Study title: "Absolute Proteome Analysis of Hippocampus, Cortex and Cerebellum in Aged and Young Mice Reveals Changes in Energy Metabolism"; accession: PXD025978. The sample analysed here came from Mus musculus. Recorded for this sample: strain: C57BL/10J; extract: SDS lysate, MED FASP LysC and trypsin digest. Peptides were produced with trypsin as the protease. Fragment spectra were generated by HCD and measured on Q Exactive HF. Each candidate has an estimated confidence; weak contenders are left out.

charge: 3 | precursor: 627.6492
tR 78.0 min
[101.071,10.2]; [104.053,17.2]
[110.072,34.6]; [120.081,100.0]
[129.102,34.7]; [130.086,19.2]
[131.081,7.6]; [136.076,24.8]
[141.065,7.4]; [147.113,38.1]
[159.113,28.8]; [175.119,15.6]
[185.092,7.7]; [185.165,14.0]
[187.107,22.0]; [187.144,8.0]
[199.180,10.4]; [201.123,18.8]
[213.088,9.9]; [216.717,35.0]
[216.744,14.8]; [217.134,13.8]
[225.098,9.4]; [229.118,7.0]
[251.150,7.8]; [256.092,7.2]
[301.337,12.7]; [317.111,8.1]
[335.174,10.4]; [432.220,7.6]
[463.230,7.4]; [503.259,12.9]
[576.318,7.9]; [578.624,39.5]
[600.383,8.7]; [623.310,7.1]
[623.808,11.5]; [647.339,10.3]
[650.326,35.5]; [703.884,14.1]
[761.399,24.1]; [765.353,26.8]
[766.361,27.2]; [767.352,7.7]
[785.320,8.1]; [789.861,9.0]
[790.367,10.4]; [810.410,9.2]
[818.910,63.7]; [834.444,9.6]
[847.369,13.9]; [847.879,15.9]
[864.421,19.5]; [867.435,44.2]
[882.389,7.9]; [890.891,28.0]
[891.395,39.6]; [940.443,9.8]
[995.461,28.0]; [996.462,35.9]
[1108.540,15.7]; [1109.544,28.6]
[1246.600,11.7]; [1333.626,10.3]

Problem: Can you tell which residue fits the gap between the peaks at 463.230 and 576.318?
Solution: The step is 113.088; leucine or isoleucine (L/I) has residue mass 113.084 and matches it.

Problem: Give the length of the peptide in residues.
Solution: It contains 17 residues.

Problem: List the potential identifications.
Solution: FPDDLYRAAGAQIQGMK - 0.99

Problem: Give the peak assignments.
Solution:
- immonium Q, 101.071
- immonium M, 104.053
- immonium F, 120.081
- y1-H2O, 129.102
- y1-NH3, 130.086
- immonium Y, 136.076
- y1, 147.113
- a2, 217.134
- y3, 335.174
- y4, 463.230
- y5, 576.318
- y16(3+), 578.624
- y12(2+), 647.339
- y13(2+), 703.884
- y14(2+), 761.399
- y15(2+), 818.910
- y16(2+), 867.435
Another precursor seems to contribute: VSDNMSHLMVDFAQER, 3+, precursor 626.95. Ions: y1 175.119, b2 187.107, y3 432.220, y4 503.259, y5 650.326, y6 765.353, y7 864.421, y8 995.461, y9 1108.540